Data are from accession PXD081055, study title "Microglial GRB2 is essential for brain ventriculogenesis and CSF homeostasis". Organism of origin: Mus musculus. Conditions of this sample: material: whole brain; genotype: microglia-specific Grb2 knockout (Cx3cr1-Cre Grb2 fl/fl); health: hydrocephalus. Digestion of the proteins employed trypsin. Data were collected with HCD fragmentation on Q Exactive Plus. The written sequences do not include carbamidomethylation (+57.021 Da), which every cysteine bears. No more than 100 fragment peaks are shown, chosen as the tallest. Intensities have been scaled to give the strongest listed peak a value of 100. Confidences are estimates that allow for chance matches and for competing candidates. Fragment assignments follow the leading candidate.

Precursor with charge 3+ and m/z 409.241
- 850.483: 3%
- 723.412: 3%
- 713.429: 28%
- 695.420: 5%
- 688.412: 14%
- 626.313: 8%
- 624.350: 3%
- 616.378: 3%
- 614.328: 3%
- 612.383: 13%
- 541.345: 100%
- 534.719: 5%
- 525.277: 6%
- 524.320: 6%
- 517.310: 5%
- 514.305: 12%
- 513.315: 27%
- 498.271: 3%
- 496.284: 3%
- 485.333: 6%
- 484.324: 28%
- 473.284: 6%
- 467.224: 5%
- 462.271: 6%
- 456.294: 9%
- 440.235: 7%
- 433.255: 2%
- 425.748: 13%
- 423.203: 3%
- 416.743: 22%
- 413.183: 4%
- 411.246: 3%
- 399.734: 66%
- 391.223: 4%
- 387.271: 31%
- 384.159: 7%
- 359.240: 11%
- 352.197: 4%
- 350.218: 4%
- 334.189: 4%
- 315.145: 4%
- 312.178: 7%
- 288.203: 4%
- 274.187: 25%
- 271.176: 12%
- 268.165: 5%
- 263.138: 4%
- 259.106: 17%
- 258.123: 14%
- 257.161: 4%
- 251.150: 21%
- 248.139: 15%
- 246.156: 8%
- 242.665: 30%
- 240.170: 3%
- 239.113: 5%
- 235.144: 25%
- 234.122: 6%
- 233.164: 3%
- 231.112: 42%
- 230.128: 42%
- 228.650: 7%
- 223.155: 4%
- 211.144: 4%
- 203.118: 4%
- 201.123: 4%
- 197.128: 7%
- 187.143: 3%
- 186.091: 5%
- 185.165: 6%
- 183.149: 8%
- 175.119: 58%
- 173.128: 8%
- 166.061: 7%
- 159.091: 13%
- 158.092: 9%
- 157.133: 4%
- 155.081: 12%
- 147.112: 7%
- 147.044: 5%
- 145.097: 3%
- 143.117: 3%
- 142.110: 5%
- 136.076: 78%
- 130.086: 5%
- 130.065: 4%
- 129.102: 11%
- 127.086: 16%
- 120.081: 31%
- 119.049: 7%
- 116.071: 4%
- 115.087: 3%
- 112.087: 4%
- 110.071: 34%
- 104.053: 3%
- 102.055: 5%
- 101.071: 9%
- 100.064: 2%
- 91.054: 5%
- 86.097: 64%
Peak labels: 86.097 Imm-L/I, 110.071 Imm-H, 112.087 Imm-R-NH3, 136.076 Imm-Y, 158.092 y1-NH3+, 175.119 y1+, 228.650 y4++, 235.144 a2+, 246.156 y2+, 248.139 b4-H2O++, 257.161 y5++, 263.138 b2+, 268.165 GPI internal, 334.189 IHT-H2O internal, 350.218 VIH internal, 352.197 IHT internal, 359.240 y3+, 416.743 y8-H2O++, 425.748 y8++, 456.294 y4+, 473.284 y9-H2O++, 496.284 y5-NH3+, 513.315 y5+, 612.383 y6+, 614.328 b5+, 695.420 y7-H2O+, 713.429 y7+, 850.483 y8+
Proposed peptides:
  YVIHTVGPIAR (near certain)
Modified residues: none
Molecular formula: C57H92N16O14
Explained intensity: 37%
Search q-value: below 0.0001
Precursor neutral mass: 1224.701 Da